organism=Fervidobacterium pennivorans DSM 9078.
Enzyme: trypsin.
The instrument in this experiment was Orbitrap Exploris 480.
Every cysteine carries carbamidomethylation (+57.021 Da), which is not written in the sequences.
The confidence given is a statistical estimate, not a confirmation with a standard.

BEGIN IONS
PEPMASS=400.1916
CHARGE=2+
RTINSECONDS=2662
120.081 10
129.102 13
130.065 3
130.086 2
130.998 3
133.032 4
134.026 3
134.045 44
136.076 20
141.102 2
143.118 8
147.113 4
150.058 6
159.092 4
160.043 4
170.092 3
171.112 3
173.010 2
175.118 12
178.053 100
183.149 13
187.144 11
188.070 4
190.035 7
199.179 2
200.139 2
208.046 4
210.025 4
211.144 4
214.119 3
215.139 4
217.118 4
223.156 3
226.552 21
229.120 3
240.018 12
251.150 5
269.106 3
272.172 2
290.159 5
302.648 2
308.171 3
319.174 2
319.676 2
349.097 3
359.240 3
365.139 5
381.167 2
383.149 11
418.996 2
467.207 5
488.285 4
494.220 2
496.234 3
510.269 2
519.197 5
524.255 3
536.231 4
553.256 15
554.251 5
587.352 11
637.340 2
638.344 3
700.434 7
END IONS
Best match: NMHIGID
Certainty: 95%
Close rivals: none in contention
Mods: none; Elemental formula: C33H54N10O11S; Theoretical neutral mass: 798.3694 Da; Share of listed intensity explained: 18%; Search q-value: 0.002; Neutral mass: 798.369 Da; Specificity: one end was not made by the enzyme
Annotated peaks: 134.045 -> y1+; 383.149 -> b3+; 496.234 -> b4+; 553.256 -> b5+; 229.120 -> y2-H2O+; 365.139 -> b3-H2O+; 536.231 -> b5-NH3+